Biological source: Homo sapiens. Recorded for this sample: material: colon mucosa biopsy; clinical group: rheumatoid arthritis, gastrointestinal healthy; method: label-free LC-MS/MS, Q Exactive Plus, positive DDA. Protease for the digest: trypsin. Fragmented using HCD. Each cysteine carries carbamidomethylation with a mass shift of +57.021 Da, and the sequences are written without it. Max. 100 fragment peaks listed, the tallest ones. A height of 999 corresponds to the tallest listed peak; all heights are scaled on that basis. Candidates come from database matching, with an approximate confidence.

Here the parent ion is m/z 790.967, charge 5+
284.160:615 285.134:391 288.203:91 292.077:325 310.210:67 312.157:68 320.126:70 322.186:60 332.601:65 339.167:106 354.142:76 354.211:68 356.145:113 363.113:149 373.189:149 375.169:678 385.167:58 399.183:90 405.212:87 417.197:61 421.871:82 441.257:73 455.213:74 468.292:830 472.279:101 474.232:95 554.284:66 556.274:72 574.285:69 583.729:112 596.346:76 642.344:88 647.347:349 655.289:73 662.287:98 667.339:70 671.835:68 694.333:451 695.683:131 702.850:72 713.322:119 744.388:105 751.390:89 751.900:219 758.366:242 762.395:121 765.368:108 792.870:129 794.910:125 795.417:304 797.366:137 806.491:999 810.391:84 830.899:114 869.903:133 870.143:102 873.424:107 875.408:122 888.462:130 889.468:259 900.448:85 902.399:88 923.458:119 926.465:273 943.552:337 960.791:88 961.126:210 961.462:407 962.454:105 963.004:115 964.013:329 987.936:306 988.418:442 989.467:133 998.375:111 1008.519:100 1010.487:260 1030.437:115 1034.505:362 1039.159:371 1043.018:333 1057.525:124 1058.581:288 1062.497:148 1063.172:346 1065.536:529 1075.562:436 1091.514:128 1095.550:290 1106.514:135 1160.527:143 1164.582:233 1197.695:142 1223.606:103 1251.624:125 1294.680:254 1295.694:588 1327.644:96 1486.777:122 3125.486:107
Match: TCLVCMASFCQEHLQPHFDSPAFQDHPLQPPVR isolated at M+1 (0.90)
Molecular formula: C173H257N49O50S4; Calculated mass: 3948.7957 Da; Bonds covered: 12 of 32; Observed mass: 3949.799 Da (M+1 peak); Stretches of unproven order: T1-L3, C5-M6, A7-F9, C10-Q15, P16-D19, P21-Q24, P27-L28, P30-R33
Marked peaks: 468.292 y4; 596.346 y5; 806.491 y7; 943.552 y8; 472.279 y8²⁺; 1058.581 y9; 751.390 y13²⁺; 794.910 y14²⁺; 1043.018 y18²⁺; 695.683 y18³⁺; 960.791 y24³⁺; 1062.497 y27³⁺; 375.169 b3; 474.232 b4; 354.211 y3-NH3; 1034.505 y18-NH3²⁺; 1223.606 y21-NH3²⁺; 363.113 int CMA; 373.189 int CLV; 795.417 y14²⁺ iso1; 961.126 y24³⁺ iso1; 961.462 y24³⁺ iso2